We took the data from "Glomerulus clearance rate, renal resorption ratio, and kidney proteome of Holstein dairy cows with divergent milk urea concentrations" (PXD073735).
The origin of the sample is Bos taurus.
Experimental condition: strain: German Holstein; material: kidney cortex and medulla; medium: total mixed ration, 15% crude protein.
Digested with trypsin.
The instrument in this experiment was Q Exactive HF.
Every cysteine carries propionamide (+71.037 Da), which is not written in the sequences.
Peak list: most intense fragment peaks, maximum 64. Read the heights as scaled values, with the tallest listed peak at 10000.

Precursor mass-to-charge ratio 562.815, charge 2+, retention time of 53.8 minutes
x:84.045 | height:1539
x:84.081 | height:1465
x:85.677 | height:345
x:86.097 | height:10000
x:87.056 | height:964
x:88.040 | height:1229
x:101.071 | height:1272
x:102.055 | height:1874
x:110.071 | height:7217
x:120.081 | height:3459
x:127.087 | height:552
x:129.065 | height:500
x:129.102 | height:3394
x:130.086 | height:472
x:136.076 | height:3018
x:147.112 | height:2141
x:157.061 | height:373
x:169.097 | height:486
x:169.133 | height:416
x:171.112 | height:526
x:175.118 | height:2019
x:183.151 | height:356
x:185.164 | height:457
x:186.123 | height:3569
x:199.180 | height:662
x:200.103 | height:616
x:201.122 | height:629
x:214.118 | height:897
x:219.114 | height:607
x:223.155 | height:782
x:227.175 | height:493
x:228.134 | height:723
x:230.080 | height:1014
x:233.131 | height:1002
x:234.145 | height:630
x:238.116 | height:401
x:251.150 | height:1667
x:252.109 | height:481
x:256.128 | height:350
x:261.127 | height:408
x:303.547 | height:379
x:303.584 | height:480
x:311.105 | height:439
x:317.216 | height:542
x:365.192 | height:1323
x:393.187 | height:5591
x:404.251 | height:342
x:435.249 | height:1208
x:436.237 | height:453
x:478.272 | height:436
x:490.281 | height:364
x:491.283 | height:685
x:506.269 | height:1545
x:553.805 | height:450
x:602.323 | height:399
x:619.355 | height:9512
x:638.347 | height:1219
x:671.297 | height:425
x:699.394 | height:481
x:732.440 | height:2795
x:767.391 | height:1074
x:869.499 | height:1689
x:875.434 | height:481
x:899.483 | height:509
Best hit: [+27.9949]-QVHLPALYR (90%)
PTMs: formylation on the N-terminus | Chemical formula: C52H81N15O13 | Calculated mass: 1123.6138 Da | Explained intensity: 60% | Measured neutral mass: 1123.615 Da | Order taken from the database: P5-Y8
Identified fragments: 84.045 -> immonium Q-17, 86.097 -> immonium L/I, 101.071 -> immonium Q, 110.071 -> immonium H, 129.065 -> a1, 136.076 -> immonium Y, 157.061 -> b1, 169.097 -> internal PA, 175.118 -> y1, 223.155 -> internal HL-28, 228.134 -> a2, 238.116 -> b2-18, 251.150 -> internal HL, 256.128 -> b2, 365.192 -> a3, 393.187 -> b3, 435.249 -> y7^2, 478.272 -> a4, 506.269 -> b4, 553.805 -> precursor-18^2, 602.323 -> y5-17, 619.355 -> y5, 732.440 -> y6, 869.499 -> y7